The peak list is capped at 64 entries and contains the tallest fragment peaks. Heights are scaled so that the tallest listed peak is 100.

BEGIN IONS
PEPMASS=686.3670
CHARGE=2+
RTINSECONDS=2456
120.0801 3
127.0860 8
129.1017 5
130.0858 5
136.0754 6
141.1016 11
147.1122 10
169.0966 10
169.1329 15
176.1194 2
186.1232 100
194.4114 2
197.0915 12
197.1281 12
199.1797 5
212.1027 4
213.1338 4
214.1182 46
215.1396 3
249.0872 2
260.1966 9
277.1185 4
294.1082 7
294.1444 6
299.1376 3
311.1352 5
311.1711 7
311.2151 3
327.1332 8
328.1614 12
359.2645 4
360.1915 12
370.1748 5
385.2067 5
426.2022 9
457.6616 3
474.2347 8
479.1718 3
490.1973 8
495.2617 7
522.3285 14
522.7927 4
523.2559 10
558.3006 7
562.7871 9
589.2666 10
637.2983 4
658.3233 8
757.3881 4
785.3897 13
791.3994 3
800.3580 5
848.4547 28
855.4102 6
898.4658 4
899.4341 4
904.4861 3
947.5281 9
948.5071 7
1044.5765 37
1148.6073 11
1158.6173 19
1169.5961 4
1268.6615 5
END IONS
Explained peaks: 147.1122 = y1 | 260.1966 = y2 | 359.2645 = y3 | 522.3285 = y4 | 848.4547 = y6 | 947.5281 = y7 | 1044.5765 = y8 | 522.7927 = y8²⁺ | 1158.6173 = y9 | 214.1182 = b2 | 328.1614 = b3 | 129.1017 = y1-H2O | 130.0858 = y1-NH3 | 197.0915 = b2-NH3 | 311.1352 = b3-NH3 | 186.1232 = a2 | 169.1329 = internal PV-CO | 197.1281 = internal PV | 212.1027 = internal NP | 299.1376 = internal YY-CO | 311.1711 = internal VNP | 327.1332 = internal YY | 360.1915 = internal PVY | 426.2022 = internal VYY | 474.2347 = internal NPVY | 490.1973 = internal YYY | 523.2559 = internal PVYY | 589.2666 = internal VYYY | 785.3897 = internal PVYYYV | 136.0754 = imm Y
ID: NVNPVYYYVIK
Match probability: 99%
Alternatives: -
Molecular formula: C67H98N14O17 | Theoretical neutral mass: 1370.7234 Da | Mass error: -2.9 ppm | Cleavages seen: 8 of 10 | Organism: Flavobacterium johnsoniae | Neutral mass: 1370.719 Da | Residues whose order the peaks leave open: N1-V2

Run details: The sample under study is from Flavobacterium johnsoniae UW101. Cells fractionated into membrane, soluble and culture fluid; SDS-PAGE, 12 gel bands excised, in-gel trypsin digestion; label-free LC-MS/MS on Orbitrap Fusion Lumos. Sample details: strain: UW101; extract: SDS-PAGE gel bands, trypsin digest. enzyme=trypsin. Acquired on Orbitrap Fusion Lumos.